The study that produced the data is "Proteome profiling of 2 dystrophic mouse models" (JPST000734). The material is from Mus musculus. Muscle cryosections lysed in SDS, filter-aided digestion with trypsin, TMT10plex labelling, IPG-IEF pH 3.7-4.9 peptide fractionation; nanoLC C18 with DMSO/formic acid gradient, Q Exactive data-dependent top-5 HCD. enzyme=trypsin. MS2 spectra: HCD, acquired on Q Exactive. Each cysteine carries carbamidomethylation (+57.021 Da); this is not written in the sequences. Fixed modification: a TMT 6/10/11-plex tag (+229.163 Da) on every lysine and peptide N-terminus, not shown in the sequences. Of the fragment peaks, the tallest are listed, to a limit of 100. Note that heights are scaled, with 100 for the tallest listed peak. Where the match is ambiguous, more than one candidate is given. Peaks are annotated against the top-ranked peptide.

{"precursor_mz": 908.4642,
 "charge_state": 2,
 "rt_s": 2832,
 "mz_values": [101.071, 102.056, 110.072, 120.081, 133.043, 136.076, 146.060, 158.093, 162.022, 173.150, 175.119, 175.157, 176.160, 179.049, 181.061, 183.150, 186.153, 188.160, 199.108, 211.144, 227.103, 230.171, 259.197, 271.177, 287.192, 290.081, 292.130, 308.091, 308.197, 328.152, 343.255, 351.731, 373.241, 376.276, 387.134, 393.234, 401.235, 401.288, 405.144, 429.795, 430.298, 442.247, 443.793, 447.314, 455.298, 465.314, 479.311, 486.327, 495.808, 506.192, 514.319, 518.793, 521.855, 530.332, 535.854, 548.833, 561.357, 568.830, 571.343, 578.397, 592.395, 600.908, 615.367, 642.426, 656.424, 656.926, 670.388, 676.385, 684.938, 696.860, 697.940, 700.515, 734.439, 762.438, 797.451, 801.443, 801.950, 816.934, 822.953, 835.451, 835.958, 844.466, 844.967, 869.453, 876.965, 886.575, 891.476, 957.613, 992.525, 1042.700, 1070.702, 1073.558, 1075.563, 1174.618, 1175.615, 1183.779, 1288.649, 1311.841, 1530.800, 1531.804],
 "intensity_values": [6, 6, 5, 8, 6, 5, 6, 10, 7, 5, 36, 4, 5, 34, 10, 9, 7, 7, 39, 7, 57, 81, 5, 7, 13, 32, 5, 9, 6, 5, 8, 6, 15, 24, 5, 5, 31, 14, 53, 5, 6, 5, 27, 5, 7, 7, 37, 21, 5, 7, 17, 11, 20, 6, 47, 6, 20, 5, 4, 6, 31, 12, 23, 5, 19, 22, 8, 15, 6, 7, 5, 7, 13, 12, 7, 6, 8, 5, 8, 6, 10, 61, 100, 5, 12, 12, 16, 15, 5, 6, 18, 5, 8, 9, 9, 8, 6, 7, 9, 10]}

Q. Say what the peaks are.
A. 102.056 [E immonium]; 120.081 [F immonium]; 158.093 [y1-17]; 175.119 [y1]; 230.171 [cleaved tag]; 259.197 [a1]; 271.177 [y2-17]; 287.192 [b1]; 373.241 [a2]; 401.235 [b2]; 401.288 [y3]; 486.327 [a3]; 514.319 [b3]; 530.332 [y4]; 615.367 [b4]; 734.439 [a5]; 762.438 [b5]; 891.476 [b6]; 992.525 [b7]; 1075.563 [b8-64]

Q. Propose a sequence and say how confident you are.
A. GNITFETM[+15.9949]M[+15.9949]EILR, confident

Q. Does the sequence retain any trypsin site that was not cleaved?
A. It has none.

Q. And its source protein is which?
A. Secernin-3 (Scrn3, Q3TMH2), residues 250 to 262.